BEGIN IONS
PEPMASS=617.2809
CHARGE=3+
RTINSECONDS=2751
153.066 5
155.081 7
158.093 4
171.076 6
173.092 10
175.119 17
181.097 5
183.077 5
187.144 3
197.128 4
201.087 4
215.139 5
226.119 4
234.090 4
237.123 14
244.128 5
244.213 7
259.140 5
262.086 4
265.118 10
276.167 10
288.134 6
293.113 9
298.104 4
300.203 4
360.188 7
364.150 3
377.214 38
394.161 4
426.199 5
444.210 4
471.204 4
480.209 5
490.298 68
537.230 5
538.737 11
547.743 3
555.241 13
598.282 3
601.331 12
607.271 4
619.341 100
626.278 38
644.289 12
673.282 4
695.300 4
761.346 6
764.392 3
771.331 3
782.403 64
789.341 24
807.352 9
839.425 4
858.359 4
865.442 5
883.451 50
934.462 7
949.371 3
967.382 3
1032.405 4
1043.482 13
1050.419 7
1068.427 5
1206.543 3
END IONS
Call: EADKEAYC[Carbamidomethyl]TYEITTR (confident, 99%)
PTMs: carbamidomethylation on C8 | Chemical formula: C78H120N20O30S | Cleavages seen: 11 of 14
Identified fragments:
175.119,y1
276.167,y2
377.214,y3
490.298,y4
619.341,y5
782.403,y6
883.451,y7
1043.482,y8
1206.543,y9
201.087,b2
444.210,b4
644.289,b6
807.352,b7
967.382,b8
1068.427,b9
158.093,y1-NH3
259.140,y2-NH3
360.188,y3-NH3
601.331,y5-H2O
764.392,y6-H2O
865.442,y7-H2O
695.300,y11-NH3^2
183.077,b2-H2O
298.104,b3-H2O
426.199,b4-H2O
555.241,b5-H2O
626.278,b6-H2O
789.341,b7-H2O
949.371,b8-H2O
1050.419,b9-H2O
173.092,a2
187.144,internal-IT-CO
197.128,internal-IT-H2O
215.139,internal-IT
234.090,internal-C[Carbamidomethyl]T-CO
237.123,internal-TY-CO
244.128,internal-DK
262.086,internal-C[Carbamidomethyl]T
265.118,internal-TY
293.113,internal-YE
364.150,internal-EAY
394.161,internal-TYE

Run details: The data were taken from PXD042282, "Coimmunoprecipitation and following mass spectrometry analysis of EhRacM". organism=Entamoeba histolytica HM-1:IMSS. Digestion enzyme: trypsin. Which instrument? Orbitrap Fusion Lumos.